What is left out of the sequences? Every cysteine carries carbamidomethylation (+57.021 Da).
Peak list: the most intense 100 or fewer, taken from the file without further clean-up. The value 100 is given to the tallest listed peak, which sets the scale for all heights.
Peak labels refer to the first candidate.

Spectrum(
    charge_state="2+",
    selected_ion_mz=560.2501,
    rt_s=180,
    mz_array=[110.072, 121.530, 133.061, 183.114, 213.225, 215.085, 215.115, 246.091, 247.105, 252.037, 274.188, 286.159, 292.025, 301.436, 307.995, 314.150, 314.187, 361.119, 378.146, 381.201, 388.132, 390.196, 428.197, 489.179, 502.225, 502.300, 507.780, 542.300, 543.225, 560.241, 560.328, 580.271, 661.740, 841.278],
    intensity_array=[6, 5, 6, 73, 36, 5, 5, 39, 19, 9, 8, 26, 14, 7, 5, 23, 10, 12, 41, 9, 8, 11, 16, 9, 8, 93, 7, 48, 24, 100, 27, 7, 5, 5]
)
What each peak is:
- 274.188: y2
- 361.119: b3
- 489.179: b5
Assignment: DNMGAMEPVR
Posterior probability: 90%
Alternative assignments: nothing close
Mods: none
Elemental formula: C44H74N14O16S2
Mass error: +0.7 ppm
Bonds covered: 3 of 9
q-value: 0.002
Species: Danio rerio
Neutral mass: 1118.486 Da

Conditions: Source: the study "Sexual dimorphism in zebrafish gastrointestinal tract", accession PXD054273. The analysed material came from Danio rerio. Experimental condition: material: gastrointestinal tract. Proteins were subjected to digestion with trypsin. Tandem mass spectra were obtained on Q Exactive HF by means of HCD fragmentation.